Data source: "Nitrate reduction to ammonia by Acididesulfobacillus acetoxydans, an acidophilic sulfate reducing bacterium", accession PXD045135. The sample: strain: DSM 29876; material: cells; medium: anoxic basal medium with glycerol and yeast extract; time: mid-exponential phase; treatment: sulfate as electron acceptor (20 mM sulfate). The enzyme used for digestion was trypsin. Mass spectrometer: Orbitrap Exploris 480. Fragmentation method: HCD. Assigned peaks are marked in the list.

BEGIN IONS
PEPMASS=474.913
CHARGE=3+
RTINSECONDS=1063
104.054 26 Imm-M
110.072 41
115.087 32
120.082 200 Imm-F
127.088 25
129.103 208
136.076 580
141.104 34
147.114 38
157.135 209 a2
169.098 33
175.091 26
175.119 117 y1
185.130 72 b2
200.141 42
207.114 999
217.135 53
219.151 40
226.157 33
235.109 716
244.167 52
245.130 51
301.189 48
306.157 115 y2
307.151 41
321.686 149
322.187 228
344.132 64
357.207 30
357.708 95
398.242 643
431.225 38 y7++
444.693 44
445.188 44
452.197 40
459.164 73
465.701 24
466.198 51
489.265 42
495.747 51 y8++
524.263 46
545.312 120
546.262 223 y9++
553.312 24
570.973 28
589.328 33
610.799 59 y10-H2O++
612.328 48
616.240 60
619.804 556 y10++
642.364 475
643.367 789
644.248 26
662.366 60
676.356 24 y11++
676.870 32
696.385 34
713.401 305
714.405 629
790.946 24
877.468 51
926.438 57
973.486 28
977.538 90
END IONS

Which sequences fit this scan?
ALFTERENGVMR
Estimated confidence: 99%
Looks chimeric with: AYAPFPGPK (2+), giving y1 = 147.114; b2 = 235.109; y2 = 244.167; y3 = 301.189; y4 = 398.242; y5 = 545.312; y6 = 642.364; y7 = 713.401